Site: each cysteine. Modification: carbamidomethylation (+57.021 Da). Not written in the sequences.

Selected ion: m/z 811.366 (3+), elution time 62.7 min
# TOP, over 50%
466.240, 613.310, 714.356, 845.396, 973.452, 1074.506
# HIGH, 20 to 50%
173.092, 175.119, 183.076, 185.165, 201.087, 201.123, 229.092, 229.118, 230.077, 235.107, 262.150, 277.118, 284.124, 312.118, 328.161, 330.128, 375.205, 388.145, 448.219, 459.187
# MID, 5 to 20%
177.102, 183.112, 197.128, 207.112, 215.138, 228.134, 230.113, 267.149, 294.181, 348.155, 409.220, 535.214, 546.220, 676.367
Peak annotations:
175.119 → y1 +R
262.150 → y2 +S
409.220 → y3 +F
466.240 → y4 +G
613.310 → y5 +F
714.356 → y6 +T
845.396 → y7 +M
973.452 → y8 +Q
1074.506 → y9 +T
201.087 → b2 +EA
330.128 → b3 +E
183.076 → b2-H2O
312.118 → b3-H2O
459.187 → b4-H2O
173.092 → a2
197.128 → internal-LT-H2O
201.123 → internal-DL-CO
207.112 → internal-FS-CO
215.138 → internal-LT
229.118 → internal-DL
230.077 → internal-ND
230.113 → internal-TQ
235.107 → internal-FS
277.118 → internal-EF
348.155 → internal-AEF
388.145 → internal-GTND
Putative IDs:
- EAEFFSFGTNDLTQMTFGFSR, probability 0.99
Theoretical neutral mass: 2431.0791 Da
Share of listed intensity explained: 79%
Backbone bonds with an ion: 11 of 20
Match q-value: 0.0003
Residues whose order the peaks leave open: E1-A2, F4-L12

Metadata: The protein sample was treated with trypsin for digestion. Peptides were fragmented with HCD and the spectra were recorded on Q Exactive.